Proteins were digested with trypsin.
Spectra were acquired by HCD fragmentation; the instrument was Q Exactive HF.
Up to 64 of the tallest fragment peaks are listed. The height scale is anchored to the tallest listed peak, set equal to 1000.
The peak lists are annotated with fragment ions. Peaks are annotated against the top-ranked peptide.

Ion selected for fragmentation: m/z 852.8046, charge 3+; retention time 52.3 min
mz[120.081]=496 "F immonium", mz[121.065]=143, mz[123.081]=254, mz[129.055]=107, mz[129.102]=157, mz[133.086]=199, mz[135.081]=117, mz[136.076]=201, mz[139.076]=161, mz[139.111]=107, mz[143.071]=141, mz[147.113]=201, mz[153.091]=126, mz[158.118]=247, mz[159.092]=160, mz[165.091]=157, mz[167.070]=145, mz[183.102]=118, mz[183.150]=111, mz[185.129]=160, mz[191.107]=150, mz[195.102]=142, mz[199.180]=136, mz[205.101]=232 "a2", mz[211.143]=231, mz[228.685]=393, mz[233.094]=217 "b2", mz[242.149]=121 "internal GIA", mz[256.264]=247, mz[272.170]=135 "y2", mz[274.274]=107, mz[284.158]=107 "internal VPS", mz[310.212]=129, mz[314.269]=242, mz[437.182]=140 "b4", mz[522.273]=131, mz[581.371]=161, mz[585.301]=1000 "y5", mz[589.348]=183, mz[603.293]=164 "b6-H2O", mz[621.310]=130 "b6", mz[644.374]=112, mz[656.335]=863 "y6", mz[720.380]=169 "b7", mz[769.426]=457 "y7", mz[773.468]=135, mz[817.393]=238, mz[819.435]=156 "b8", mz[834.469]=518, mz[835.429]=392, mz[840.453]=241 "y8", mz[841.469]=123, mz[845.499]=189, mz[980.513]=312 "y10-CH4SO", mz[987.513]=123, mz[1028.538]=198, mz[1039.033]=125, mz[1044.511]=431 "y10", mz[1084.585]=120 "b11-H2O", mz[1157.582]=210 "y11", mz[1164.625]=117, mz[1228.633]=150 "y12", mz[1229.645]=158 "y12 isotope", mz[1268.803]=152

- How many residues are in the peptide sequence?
  25 residues in total.

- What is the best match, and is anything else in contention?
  {"TMFGIAVVPSVLLALGM[Oxidation]AIAPESPR": 0.99}